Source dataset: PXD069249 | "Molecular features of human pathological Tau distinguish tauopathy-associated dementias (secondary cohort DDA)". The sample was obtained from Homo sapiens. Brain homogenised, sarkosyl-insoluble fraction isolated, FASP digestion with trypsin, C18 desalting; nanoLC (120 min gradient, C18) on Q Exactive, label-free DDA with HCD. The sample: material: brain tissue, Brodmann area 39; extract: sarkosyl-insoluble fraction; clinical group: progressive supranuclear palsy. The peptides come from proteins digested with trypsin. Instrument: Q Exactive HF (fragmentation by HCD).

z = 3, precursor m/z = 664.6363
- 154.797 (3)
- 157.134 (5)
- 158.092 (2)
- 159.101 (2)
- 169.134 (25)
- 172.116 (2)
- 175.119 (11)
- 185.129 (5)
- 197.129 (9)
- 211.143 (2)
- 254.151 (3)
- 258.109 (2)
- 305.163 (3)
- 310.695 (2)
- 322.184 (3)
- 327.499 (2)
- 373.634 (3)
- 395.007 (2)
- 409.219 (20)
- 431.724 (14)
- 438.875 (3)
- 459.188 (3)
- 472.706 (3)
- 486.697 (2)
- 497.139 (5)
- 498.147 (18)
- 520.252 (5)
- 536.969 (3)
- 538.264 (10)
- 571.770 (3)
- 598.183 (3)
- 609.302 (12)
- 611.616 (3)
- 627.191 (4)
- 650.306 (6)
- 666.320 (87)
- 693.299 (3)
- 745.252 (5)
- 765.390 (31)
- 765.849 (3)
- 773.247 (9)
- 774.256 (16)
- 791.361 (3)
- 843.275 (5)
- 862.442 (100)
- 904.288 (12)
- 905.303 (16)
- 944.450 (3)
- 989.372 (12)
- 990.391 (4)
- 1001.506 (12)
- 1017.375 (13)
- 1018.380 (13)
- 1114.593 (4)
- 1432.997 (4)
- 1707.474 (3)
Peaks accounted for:
175.119 → y1 +R
322.184 → y2 +F
409.219 → y3 +S
538.264 → y4 +E
609.302 → y5 +A
666.320 → y6 +G
765.390 → y7 +V
862.442 → y8 +P
431.724 → y8++
185.129 → b2 +LA
773.247 → b6
904.288 → b7 +M
1017.375 → b8 +I
158.092 → y1-NH3
305.163 → y2-NH3
520.252 → y4-H2O
157.134 → a2
745.252 → a6
169.134 → internal PV-CO
197.129 → internal PV
211.143 → internal LP
254.151 → internal PVG
258.109 → internal GAE
1018.380 → b8 iso1
Interpretation: LAMQEFMILPVGAESFR with an iron(III) ion in place of three protons (+52.911 Da); the site is not settled (prob. 90%)
Protein's organism: Homo sapiens
Measured neutral mass: 1990.887 Da